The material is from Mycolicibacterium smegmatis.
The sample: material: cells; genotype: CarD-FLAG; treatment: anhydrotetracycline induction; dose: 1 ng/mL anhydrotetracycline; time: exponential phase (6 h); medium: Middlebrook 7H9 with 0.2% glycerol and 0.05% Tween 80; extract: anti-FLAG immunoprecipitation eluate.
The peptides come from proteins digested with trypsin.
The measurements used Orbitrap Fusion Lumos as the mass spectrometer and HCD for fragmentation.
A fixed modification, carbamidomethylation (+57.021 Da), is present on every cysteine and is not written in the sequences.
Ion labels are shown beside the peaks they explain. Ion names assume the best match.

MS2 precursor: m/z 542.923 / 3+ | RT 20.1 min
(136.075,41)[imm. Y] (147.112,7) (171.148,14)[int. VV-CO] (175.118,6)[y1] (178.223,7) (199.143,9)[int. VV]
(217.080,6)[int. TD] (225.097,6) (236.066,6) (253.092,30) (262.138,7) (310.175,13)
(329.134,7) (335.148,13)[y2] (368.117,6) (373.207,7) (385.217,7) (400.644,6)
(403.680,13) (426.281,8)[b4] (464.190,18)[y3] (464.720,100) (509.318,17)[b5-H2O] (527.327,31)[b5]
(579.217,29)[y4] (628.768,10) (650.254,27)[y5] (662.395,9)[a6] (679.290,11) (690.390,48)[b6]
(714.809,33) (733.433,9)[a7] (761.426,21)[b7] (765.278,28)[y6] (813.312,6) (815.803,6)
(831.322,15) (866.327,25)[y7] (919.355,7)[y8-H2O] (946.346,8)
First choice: RVVATYATDADECR (99%)
Modifications: only the fixed ones
Chemical formula: C66H107N21O25S
Calculated monoisotopic mass: 1625.7468 Da
Bond coverage: 10 of 13
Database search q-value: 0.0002
Organism: Mycolicibacterium smegmatis
Measured neutral mass: 1625.747 Da
Residues the ladder does not order: R1-A4